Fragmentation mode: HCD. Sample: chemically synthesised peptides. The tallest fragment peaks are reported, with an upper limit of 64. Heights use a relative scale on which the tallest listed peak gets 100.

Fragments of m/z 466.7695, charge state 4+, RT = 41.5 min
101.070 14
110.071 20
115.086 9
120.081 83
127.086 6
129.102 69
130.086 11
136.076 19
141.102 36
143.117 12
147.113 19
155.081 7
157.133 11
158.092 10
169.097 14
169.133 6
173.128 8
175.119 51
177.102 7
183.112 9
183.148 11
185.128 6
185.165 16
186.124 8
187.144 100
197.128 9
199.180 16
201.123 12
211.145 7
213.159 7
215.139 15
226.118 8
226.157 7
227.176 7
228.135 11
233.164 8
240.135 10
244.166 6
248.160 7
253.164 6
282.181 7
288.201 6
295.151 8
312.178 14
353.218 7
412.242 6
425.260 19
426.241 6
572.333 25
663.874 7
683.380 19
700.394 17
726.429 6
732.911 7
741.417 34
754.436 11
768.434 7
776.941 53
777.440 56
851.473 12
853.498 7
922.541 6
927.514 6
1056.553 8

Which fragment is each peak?
175.12 is y1 +R, 312.18 is y2 +H, 425.26 is y3 +L, 572.33 is y4 +F, 700.39 is y5 +Q, 927.51 is y8 +GAV, 1056.55 is y9 +E, 741.42 is y13^2+, 215.14 is b2 +TL, 776.94 is b15^2+, 158.09 is y1-NH3, 295.15 is y2-NH3, 732.91 is y13-NH3^2+, 197.13 is b2-H2O, 768.43 is b15-NH3^2+, 187.14 is a2, 141.10 is int PA-CO, 169.10 is int PA, 183.15 is int LP-CO, 185.17 is int VL-CO, 211.15 is int LP, 213.16 is int VL, 226.12 is int PAG, 228.14 is int VQ, 282.18 is int LPA, 101.07 is immonium Q, 110.07 is immonium H, 120.08 is immonium F, 777.44 is b15^2+ isotope

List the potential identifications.
#1 TLPAGVLREGAVQFLHR - 99%

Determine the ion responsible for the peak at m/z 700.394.
m/z 700.394: y5, the last 5 residues (QFLHR), charge 1+.

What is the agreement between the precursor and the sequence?
The deviation from the calculated m/z of 466.7693 is +0.5 ppm.